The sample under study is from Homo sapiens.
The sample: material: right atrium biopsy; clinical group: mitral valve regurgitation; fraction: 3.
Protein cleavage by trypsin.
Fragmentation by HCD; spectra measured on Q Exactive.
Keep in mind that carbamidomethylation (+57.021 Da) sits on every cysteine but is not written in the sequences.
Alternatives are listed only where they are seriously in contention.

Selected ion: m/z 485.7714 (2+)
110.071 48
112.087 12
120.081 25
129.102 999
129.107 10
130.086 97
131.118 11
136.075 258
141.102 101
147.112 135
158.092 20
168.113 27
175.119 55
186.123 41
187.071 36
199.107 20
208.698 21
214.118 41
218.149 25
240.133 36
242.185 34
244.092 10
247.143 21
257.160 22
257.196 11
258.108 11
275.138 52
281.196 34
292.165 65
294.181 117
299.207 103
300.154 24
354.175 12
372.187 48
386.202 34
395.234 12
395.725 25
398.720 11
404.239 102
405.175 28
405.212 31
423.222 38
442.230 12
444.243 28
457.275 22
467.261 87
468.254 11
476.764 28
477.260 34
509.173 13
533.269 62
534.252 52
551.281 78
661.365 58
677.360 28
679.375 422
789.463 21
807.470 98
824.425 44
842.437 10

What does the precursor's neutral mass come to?
In daltons, 969.528, from (m/z − 1.00728) × 2.

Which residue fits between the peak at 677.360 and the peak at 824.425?
The gap comes to 147.065. The residue that fits is phenylalanine (F), residue mass 147.068.

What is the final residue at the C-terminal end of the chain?
Lysine (K)

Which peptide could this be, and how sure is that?
1. YKKQEFK - 0.99

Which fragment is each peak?
- 120.081: immonium F
- 129.102: y1-H2O
- 130.086: y1-NH3
- 136.075: immonium Y
- 147.112: y1
- 257.160: internal-KQ
- 257.196: internal-KK
- 258.108: internal-QE
- 275.138: b2-NH3
- 292.165: b2
- 294.181: y2
- 386.202: internal-KQE
- 395.234: y6-H2O^2
- 395.725: y6-NH3^2
- 404.239: y6^2
- 405.175: internal-QEF
- 405.212: y3-H2O
- 423.222: y3
- 476.764: precursor-H2O^2
- 477.260: precursor-NH3^2
- 533.269: y4-H2O
- 534.252: y4-NH3
- 551.281: y4
- 661.365: y5-H2O
- 677.360: b5
- 679.375: y5
- 789.463: y6-H2O
- 807.470: y6
- 824.425: b6